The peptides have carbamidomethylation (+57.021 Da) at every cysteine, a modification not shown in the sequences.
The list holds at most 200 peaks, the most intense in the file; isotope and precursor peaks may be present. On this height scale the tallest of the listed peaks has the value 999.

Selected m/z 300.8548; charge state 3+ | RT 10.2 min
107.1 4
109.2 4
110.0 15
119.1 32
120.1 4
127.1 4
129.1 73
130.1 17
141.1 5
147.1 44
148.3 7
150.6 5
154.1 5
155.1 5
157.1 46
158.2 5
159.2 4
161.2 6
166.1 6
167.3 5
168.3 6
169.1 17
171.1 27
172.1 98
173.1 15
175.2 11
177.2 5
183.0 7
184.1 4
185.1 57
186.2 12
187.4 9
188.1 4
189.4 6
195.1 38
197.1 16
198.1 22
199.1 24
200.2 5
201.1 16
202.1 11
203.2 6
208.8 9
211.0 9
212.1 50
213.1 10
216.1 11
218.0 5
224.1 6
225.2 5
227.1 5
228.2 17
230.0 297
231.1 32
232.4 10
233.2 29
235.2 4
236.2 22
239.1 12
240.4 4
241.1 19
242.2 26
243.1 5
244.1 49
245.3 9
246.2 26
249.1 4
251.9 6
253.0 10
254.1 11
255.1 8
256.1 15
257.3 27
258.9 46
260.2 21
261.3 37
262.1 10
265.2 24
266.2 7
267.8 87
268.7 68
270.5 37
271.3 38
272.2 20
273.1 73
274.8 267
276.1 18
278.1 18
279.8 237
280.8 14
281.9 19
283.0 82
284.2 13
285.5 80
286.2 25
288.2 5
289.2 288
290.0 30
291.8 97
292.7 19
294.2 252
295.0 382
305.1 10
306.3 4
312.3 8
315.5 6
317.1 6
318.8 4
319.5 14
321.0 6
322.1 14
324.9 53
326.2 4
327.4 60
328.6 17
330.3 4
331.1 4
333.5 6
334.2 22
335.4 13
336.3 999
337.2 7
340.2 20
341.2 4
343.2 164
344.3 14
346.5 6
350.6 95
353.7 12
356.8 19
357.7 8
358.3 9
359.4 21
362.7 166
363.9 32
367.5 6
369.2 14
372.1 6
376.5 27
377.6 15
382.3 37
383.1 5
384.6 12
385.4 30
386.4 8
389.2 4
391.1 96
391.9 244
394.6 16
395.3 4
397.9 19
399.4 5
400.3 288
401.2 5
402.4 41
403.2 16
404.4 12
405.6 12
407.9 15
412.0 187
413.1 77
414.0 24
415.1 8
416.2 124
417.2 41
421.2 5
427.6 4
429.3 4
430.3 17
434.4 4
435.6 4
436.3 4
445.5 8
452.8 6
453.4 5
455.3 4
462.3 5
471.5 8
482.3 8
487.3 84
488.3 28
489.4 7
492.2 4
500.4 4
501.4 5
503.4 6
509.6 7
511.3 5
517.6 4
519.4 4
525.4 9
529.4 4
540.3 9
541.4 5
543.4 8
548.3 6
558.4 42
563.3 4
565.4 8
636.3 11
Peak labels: y1 +K 147.1; y2 +V 246.2; y6(2+) 336.3; y7(2+) +Q 400.3; b2 +TQ 230.0; y3(2+) or b3(2+) 172.1; y5(2+) or b5(2+) 279.8; y3 or b3 343.2; precursor-18(3+) 295.0
Potential peptides:
#1 TQISKPVK (confident)
PTMs: none
Calculated mass: 899.5440 Da
Error: -1.6 ppm
Intensity explained: 34%
Protein match: Serine--tRNA ligase (serS, A6QD48)
Location: 421-428

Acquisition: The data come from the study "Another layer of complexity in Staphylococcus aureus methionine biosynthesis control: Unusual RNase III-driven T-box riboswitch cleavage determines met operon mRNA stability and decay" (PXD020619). The sample material stems from Staphylococcus aureus subsp. aureus str. Newman. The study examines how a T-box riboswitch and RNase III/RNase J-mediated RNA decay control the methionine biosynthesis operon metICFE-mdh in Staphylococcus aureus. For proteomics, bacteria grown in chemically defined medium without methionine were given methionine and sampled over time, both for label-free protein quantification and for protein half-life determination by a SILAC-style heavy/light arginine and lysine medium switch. Sample details: strain: Newman; material: cells; medium: chemically defined medium without methionine; treatment: methionine addition after methionine deprivation; dose: 10 mM methionine; time: 240 min after methionine addition; method: Orbitrap Elite, label-free. Cleaved with trypsin. Which fragmentation method? CID. Fragment m/z values are accurate only to about 0.5.